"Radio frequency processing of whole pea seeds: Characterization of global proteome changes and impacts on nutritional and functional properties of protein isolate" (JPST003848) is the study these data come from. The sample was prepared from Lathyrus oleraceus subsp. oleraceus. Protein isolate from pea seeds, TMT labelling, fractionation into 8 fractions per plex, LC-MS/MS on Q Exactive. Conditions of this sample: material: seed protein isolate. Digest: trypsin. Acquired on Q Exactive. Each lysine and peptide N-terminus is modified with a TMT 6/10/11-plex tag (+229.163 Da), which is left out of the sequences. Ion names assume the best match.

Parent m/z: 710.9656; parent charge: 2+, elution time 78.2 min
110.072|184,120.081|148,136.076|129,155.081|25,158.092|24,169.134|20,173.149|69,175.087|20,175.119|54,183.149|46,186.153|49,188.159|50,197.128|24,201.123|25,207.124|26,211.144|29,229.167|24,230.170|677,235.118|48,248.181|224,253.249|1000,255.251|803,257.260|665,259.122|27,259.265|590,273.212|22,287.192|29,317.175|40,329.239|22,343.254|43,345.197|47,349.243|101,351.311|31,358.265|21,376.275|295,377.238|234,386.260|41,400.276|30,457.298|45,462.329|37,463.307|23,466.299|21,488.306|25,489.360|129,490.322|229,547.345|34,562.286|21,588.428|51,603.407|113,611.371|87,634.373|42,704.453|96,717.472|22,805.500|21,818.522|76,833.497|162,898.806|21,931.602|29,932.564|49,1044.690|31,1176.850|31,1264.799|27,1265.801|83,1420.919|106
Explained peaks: [(120.081, "imm(F)"), (230.170, "cleaved tag"), (349.243, "a_1"), (358.265, "y_1-H2O"), (376.275, "y_1"), (377.238, "b_1"), (457.298, "y_6-H2O++"), (462.329, "a_2"), (489.360, "y_2"), (490.322, "b_2"), (588.428, "y_3"), (603.407, "b_3"), (704.453, "b_4"), (717.472, "y_4"), (805.500, "a_5"), (818.522, "y_5"), (833.497, "b_5"), (931.602, "y_6"), (932.564, "b_6"), (1044.690, "y_7"), (1420.919, "prec")]
ID: FLLTEVLK
How sure: 99%
Competing matches: n/a
Precursor mass error: +4.2 ppm
Intensity explained: 35%
Backbone bonds with an ion: 7 of 7
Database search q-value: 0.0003
From protein: Beta-glucosidase (KIW84_054576, A0A9D5AIJ7)
Protein positions: 271-278